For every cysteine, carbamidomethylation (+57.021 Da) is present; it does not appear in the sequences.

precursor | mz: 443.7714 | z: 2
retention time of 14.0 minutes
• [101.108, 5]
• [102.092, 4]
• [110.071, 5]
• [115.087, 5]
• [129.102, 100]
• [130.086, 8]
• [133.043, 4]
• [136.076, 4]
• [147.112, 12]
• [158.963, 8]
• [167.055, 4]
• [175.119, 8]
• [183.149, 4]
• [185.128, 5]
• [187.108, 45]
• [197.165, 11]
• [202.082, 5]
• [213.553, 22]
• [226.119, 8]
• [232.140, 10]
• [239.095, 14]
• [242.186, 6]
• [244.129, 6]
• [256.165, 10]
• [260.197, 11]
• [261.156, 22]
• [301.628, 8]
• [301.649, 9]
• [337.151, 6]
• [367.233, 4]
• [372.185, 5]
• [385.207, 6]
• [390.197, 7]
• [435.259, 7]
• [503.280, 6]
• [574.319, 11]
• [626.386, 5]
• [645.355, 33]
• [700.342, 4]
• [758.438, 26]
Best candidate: KLAALENK (99%)
Mods: none
Theoretical neutral mass: 885.5284 Da
Intensity explained: 58%
Backbone bonds with an ion: 7 of 7
Ion assignments:
• [101.108, 5] [a1+]
• [102.092, 4] [n/a]
• [110.071, 5] [n/a]
• [115.087, 5] [n/a]
• [129.102, 100] [y1-H2O+]
• [130.086, 8] [y1-NH3+]
• [133.043, 4] [n/a]
• [136.076, 4] [n/a]
• [147.112, 12] [y1+]
• [158.963, 8] [n/a]
• [167.055, 4] [n/a]
• [175.119, 8] [n/a]
• [183.149, 4] [n/a]
• [185.128, 5] [n/a]
• [187.108, 45] [n/a]
• [197.165, 11] [n/a]
• [202.082, 5] [n/a]
• [213.553, 22] [n/a]
• [226.119, 8] [n/a]
• [232.140, 10] [n/a]
• [239.095, 14] [n/a]
• [242.186, 6] [b2+]
• [244.129, 6] [y2-NH3+]
• [256.165, 10] [internal-LAA]
• [260.197, 11] [n/a]
• [261.156, 22] [y2+]
• [301.628, 8] [n/a]
• [301.649, 9] [n/a]
• [337.151, 6] [n/a]
• [367.233, 4] [b4-NH3+]
• [372.185, 5] [y3-H2O+]
• [385.207, 6] [internal-AALE]
• [390.197, 7] [y3+]
• [435.259, 7] [precursor-NH3++]
• [503.280, 6] [y4+]
• [574.319, 11] [y5+]
• [626.386, 5] [b6+]
• [645.355, 33] [y6+]
• [700.342, 4] [n/a]
• [758.438, 26] [y7+]

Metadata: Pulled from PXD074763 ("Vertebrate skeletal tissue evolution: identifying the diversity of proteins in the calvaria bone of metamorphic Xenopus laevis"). The material is from Xenopus laevis. The study characterises the protein composition of calvaria (frontoparietal) bone from metamorphic Xenopus laevis tadpoles, to compare variation between sister proteins produced by gene duplication. Bone matrix proteins were extracted sequentially with guanidine (E1) and then EDTA (E2) and analysed by shotgun proteomics. The sample: material: calvaria bone (frontoparietal); time: stage NF60 (metamorphic tadpole). The digestion used trypsin. Instrument: Q Exactive HF-X; fragmentation: HCD.